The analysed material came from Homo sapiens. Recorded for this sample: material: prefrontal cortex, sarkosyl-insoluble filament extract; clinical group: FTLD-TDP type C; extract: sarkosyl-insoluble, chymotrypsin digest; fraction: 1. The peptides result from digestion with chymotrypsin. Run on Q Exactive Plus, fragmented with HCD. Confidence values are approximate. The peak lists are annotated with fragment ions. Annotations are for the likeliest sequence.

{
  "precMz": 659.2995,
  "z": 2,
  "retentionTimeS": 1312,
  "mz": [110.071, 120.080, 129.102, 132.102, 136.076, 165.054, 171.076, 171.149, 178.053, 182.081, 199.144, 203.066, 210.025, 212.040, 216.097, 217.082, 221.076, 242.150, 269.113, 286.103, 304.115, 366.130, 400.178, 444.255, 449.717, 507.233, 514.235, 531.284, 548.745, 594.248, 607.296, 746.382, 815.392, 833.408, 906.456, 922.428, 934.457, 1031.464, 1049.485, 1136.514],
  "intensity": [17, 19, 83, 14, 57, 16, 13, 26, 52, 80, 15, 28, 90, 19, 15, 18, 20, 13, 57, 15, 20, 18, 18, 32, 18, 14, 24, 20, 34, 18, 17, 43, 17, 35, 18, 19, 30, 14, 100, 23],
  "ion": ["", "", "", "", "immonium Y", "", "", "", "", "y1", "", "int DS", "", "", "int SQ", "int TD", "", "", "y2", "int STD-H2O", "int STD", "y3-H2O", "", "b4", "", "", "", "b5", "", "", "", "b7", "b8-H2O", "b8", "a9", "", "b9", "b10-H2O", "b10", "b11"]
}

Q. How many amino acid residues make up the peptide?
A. 12 residues in total.

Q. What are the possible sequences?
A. SRSISQSSTDSY [99%]

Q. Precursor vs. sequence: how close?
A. A theoretical m/z of 659.2995 puts the error at 0.0 ppm.